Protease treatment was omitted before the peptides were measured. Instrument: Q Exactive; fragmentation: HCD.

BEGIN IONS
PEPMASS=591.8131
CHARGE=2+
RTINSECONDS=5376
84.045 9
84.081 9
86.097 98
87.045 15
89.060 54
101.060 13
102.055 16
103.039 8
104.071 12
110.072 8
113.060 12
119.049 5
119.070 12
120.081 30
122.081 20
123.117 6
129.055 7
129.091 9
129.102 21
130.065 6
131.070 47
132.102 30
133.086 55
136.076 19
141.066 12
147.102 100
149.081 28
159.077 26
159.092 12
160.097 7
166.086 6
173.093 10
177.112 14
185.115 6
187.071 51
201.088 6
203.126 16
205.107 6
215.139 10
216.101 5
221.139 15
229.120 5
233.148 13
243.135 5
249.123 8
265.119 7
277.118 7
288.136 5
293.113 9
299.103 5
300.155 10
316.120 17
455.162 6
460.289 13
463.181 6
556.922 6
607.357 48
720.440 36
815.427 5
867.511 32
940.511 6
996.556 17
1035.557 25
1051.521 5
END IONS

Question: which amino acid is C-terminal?
Leucine or isoleucine, L/I.

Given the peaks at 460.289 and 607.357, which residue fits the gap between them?
The interval measures 147.068 and matches phenylalanine (F), residue mass 147.068.

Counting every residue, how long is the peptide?
Residues: 10.

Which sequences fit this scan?
GEEFLFRTAL
How sure: high, 98%

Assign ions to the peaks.
mz,ion
84.05,immonium E-H2O
86.10,immonium L/I
102.06,immonium E
120.08,immonium F
132.10,y1
159.08,a2
187.07,b2
460.29,y4
463.18,b4
607.36,y5
720.44,y6
867.51,y7
996.56,y8
1051.52,b9

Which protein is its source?
TBC1 domain family member 14 (TBC1D14, Q9P2M4), residues 611 to 620.